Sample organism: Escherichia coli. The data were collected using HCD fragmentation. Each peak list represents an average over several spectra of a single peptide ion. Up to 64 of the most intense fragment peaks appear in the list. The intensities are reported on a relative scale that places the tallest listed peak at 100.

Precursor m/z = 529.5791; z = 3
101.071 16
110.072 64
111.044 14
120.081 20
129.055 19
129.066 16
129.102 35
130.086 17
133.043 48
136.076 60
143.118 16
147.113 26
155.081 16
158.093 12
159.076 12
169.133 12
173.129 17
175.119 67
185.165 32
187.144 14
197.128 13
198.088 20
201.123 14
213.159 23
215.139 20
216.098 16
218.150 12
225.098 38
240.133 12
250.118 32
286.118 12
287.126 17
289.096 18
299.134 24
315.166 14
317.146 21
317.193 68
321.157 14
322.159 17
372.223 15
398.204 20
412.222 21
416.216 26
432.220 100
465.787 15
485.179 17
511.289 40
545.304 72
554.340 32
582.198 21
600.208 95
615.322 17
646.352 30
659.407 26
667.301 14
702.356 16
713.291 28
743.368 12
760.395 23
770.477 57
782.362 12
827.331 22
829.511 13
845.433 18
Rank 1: HSMEDINNTIDAAR
Confidence: 0.99
Alternatives: none close
Modified residues: none
Elemental formula: C63H103N21O25S
Protein: Glutamate-1-semialdehyde 2,1-aminomutase (hemL, P23893)
Location: 407-420
Protein's organism: Escherichia coli
Order not fixed by the main ion series: H1-S2, M3-E4
Annotation: 432.220 [y4], 600.208 [b5], 545.304 [y5], 317.193 [y3], 175.119 [y1], 110.072 [immonium H], 225.098 [b2], 646.352 [y6], 713.291 [b6], 760.395 [y7], 827.331 [b7], 582.198 [b5-H2O], 215.139 [TI internal], 198.088 [NT-H2O internal], 485.179 [b4], 216.098 [NT internal], 187.144 [TI-CO internal], 315.166 [y6-NH3^2], 197.128 [TI-H2O internal], 743.368 [y7-NH3], 158.093 [y1-NH3]